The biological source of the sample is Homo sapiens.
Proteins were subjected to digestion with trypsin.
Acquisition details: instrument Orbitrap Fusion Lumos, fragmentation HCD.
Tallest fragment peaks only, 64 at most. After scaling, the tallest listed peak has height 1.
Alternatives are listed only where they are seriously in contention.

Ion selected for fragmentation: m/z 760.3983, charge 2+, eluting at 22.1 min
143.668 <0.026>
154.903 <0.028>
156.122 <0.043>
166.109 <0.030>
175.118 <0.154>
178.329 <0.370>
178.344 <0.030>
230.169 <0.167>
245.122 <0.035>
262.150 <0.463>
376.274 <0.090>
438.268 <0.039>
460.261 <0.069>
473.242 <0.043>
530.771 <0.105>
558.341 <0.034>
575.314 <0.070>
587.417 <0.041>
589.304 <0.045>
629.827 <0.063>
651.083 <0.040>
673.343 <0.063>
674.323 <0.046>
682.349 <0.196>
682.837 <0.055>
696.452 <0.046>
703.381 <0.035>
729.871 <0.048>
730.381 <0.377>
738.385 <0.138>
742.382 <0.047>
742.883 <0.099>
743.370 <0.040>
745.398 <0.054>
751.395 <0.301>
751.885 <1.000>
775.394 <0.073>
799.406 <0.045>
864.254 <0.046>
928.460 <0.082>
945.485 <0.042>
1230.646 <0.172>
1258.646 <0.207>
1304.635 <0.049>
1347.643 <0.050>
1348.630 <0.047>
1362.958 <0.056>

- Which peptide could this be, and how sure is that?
  - [TMT6plex]-TEERAELAESR: 0.99

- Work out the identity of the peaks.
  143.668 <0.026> ?
154.903 <0.028> ?
156.122 <0.043> ?
166.109 <0.030> ?
175.118 <0.154> y1
178.329 <0.370> ?
178.344 <0.030> ?
230.169 <0.167> tag ion
245.122 <0.035> y2-17
262.150 <0.463> y2
376.274 <0.090> ?
438.268 <0.039> ?
460.261 <0.069> b2
473.242 <0.043> b6^2
530.771 <0.105> y9^2
558.341 <0.034> ?
575.314 <0.070> y5
587.417 <0.041> ?
589.304 <0.045> b3
629.827 <0.063> b9^2
651.083 <0.040> ?
673.343 <0.063> b10^2
674.323 <0.046> ?
682.349 <0.196> ?
682.837 <0.055> ?
696.452 <0.046> ?
703.381 <0.035> ?
729.871 <0.048> ?
730.381 <0.377> ?
738.385 <0.138> ?
742.382 <0.047> ?
742.883 <0.099> ?
743.370 <0.040> ?
745.398 <0.054> b4
751.395 <0.301> parent-18^2
751.885 <1.000> parent-17^2
775.394 <0.073> y7
799.406 <0.045> b5-17
864.254 <0.046> ?
928.460 <0.082> b6-17
945.485 <0.042> b6
1230.646 <0.172> a9
1258.646 <0.207> b9
1304.635 <0.049> ?
1347.643 <0.050> ?
1348.630 <0.047> ?
1362.958 <0.056> ?

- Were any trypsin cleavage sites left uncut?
  Yes: after R4 (1 in all).

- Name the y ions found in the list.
  y1, y2, y5, y7 and y9.